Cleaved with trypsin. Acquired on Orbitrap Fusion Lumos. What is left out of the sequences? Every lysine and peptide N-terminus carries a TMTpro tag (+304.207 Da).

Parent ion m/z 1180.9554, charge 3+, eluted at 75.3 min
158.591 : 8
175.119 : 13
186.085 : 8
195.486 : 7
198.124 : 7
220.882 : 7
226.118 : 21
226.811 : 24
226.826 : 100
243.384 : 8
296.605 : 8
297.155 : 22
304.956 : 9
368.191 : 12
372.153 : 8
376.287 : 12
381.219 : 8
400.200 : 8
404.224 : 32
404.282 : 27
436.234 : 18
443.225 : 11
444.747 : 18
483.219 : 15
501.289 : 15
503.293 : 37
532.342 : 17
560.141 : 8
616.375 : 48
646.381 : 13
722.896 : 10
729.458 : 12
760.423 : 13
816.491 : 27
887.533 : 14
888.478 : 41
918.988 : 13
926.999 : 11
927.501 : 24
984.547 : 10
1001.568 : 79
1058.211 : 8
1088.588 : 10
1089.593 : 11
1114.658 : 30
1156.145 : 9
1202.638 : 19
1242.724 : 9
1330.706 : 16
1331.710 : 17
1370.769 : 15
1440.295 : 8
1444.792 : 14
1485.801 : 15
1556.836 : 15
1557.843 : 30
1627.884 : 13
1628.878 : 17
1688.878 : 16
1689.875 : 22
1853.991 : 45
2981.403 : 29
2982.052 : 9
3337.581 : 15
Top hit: VQNNQISGGQLGGMPQAADQQLNASIIVQTR
Probability correct: 0.99
Precursor error: +0.1 ppm | Backbone bonds with an ion: 25 of 30 | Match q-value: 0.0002 | Measured neutral mass: 3539.844 Da | Order not shown by the fragments: L11-G13, P15-Q16, Q29-T30
Fragment annotation: b6 = 1001.568 | y5 = 616.375 | b5 = 888.478 | y4 = 503.293 | y3 = 404.224 | y10 = 1114.658 | b13 = 1557.843 | y7 = 816.491 | b1 = 404.282 | y17++ iso1 = 927.501 | internal PQA = 297.155 | b14 iso1 = 1689.875 | internal PQ = 226.118 | b9 = 1202.638 | y15 iso1 = 1628.878 | b10 iso1 = 1331.710 | b2 = 532.342 | b14 = 1688.878 | b10 = 1330.706 | y13 = 1485.801 | y9++ = 501.289 | internal PQAAD = 483.219 | y12 = 1370.769 | y14 = 1556.836 | y8 = 887.533 | y15 = 1627.884 | b3 = 646.381 | b4 = 760.423 | y1 = 175.119 | a1 = 376.287 | y6 = 729.458 | internal PQAA = 368.191 | y17++ = 926.999 | internal NQIS = 443.225 | b7 iso1 = 1089.593 | b7 = 1088.588 | b6-NH3 = 984.547 | y11 = 1242.724 | internal GQ = 186.085 | internal DQQ = 372.153 | internal PQ-CO = 198.124